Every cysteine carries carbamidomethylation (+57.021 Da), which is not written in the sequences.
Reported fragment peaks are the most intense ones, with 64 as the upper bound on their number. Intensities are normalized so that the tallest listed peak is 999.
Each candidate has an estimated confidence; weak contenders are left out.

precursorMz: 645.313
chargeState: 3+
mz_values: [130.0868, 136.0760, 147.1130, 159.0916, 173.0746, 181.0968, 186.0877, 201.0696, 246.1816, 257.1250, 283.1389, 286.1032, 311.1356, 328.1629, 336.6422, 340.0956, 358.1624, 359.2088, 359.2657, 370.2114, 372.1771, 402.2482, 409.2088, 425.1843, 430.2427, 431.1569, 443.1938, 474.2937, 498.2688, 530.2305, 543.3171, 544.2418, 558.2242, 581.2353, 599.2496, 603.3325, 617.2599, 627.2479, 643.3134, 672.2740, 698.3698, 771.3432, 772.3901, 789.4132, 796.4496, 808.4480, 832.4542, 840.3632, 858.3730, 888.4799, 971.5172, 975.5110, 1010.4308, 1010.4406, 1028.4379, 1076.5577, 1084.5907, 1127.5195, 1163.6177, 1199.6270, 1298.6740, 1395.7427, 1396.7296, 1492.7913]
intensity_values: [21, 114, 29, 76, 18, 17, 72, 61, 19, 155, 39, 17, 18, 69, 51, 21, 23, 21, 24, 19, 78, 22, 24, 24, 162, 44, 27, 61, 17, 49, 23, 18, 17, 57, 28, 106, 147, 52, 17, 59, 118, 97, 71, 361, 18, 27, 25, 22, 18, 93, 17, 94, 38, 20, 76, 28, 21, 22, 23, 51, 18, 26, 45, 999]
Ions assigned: 789.4132 [y6], 136.0760 [Y immonium], 603.3325 [y5], 771.3432 [b6], 975.5110 [y8], 888.4799 [y7], 159.0916 [W immonium], 1028.4379 [b9-H2O], 772.3901 [y6-NH3], 474.2937 [y4], 672.2740 [b5], 336.6422 [b5++], 431.1569 [internal-WED], 147.1130 [y1], 1076.5577 [y9], 359.2657 [y3], 358.1624 [internal-EDL], 1127.5195 [b10-H2O], 840.3632 [b7-H2O], 130.0868 [y1-NH3], 246.1816 [y2], 544.2418 [internal-WEDL], 858.3730 [b7], 558.2242 [b4]
Peptide call: YQEHNVSTSVWEDLVK, 99%
PTMs: none
Elemental formula: C86H128N22O29
Explained intensity: 36%
Bond coverage: 12 of 15
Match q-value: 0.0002
Protein match: Exonuclease mut-7 homolog (LOC113493517, A0A7E5VGA0)
Protein positions: 287-302
Protein's organism: Trichoplusia ni
Order not fixed by the main ion series: Y1-H4

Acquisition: Species listed for the study: Spodoptera frugiperda and Trichoplusia ni. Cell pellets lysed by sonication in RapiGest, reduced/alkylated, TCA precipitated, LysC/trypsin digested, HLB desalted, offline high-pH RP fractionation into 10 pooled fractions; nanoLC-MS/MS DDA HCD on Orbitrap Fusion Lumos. Sample conditions: strain: High Five; material: cells; extract: tryptic peptides, high pH reversed-phase prefractionated; method: MaxQuant Andromeda peak list, HCD FTMS. The digestion used trypsin. Fragments with a clear isotope pattern were recalculated as singly charged ions.